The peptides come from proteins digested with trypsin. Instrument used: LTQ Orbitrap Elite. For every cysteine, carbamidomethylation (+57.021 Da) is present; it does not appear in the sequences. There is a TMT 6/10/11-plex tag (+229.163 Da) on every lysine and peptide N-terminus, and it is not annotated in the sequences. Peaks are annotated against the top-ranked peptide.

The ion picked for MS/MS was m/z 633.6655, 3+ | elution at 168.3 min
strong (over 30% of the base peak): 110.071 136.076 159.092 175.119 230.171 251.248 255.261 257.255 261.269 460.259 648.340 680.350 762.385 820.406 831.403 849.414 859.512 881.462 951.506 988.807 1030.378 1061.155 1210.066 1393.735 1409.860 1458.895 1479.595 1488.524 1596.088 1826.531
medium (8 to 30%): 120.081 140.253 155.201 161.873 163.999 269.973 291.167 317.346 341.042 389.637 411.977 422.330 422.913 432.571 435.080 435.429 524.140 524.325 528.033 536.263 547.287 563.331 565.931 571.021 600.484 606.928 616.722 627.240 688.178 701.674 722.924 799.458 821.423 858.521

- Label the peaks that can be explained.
  m/z 175.119: y1
m/z 680.350: y5
m/z 951.506: y8
m/z 460.259: b2
m/z 547.287: b3
m/z 648.340: b4
m/z 762.385: b5
m/z 849.414: b6
m/z 831.403: b6-18
m/z 821.423: a6
m/z 120.081: F immonium
m/z 159.092: W immonium
m/z 230.171: whole tag

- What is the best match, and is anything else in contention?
  ETSTNSVASIFAWTR 0.99

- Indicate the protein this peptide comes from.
  isocitrate dehydrogenase (NADP(+)) (MGAL_10B082744, A0A8B6C864), residues 348 to 362.